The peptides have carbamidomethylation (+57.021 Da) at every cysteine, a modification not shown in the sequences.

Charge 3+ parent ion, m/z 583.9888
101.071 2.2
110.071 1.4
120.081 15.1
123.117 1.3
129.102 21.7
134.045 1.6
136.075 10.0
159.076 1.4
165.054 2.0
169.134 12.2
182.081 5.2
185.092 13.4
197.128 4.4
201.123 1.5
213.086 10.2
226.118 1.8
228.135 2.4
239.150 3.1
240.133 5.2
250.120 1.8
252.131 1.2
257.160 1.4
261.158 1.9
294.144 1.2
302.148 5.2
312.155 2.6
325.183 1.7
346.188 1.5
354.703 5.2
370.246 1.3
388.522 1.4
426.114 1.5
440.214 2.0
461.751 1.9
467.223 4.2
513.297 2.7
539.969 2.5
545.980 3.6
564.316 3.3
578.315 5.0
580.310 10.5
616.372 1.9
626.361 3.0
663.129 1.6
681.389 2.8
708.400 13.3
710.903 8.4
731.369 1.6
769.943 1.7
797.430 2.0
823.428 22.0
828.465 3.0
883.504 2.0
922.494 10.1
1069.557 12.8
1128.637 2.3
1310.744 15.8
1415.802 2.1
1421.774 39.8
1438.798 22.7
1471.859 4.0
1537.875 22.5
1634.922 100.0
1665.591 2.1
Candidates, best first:
- DPVQKLFVDKIREY, 99%
Elemental formula: C81H128N20O23
Monoisotopic mass: 1748.9461 Da
Matched intensity: 82%
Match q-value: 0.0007
Order not fixed by the main ion series: K5-L6, R12-E13
Fragment ions: y1 = 182.081 | y3 = 467.223 | y4 = 580.310 | y5 = 708.400 | y5^2+ = 354.703 | y6 = 823.428 | y7 = 922.494 | y7^2+ = 461.751 | y8 = 1069.557 | y10 = 1310.744 | y11 = 1438.798 | y12 = 1537.875 | y12^3+ = 513.297 | y13 = 1634.922 | b2 = 213.086 | b3 = 312.155 | b4 = 440.214 | b6 = 681.389 | b7 = 828.465 | y5-NH3^2+ = 346.188 | y11-NH3 = 1421.774 | y11-H2O^2+ = 710.903 | b3-H2O = 294.144 | a2 = 185.092 | prec-NH3^3+ = 578.315 | internal-PV-CO = 169.134 | internal-PV = 197.128 | internal-VQ = 228.135 | internal-QK = 257.160 | internal-LF = 261.158 | internal-PVQ = 325.183 | internal-QKL = 370.246 | Q immonium = 101.071 | F immonium = 120.081 | Y immonium = 136.075

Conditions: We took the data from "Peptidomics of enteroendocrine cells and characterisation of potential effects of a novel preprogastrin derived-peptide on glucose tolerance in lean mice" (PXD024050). Source organism: Mus musculus. The peptides went into the measurement without being digested by a protease. Data acquired on Q Exactive.